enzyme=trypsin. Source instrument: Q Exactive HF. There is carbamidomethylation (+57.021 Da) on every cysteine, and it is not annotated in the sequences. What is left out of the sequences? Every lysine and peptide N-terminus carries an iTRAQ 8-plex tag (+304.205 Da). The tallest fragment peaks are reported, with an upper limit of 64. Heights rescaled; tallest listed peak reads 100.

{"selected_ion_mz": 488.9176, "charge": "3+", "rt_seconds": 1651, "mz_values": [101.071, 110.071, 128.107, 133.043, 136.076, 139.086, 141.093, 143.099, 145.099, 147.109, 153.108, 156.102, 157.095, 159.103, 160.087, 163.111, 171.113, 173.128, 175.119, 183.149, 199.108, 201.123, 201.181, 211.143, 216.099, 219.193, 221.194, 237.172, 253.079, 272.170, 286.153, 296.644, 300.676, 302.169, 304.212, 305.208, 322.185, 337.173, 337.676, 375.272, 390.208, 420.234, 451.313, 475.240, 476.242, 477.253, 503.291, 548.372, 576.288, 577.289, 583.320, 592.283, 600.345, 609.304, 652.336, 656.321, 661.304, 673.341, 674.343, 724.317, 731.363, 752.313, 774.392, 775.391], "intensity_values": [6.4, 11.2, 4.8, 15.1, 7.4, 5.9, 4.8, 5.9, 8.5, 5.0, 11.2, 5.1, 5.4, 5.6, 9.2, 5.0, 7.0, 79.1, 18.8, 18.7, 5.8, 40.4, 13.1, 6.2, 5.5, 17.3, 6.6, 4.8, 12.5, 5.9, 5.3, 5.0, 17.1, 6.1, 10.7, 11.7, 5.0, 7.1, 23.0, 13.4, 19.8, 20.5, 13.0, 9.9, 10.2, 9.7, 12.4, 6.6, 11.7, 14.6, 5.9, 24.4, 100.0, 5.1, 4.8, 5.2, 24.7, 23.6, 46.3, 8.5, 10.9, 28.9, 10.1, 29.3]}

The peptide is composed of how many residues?
Its length is 10 residues.

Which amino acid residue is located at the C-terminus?
R (arginine).

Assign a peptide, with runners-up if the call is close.
N(deam)GDCIPISQR [secure]

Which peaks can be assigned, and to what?
101.071 → Q immonium
133.043 → C(cam) immonium
175.119 → y1
286.153 → y2-17
300.676 → y5(2+)
390.208 → y3
420.234 → b1
477.253 → b2
503.291 → y4
583.320 → y5-17
592.283 → b3
600.345 → y5
724.317 → a4
752.313 → b4

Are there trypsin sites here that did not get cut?
None were missed.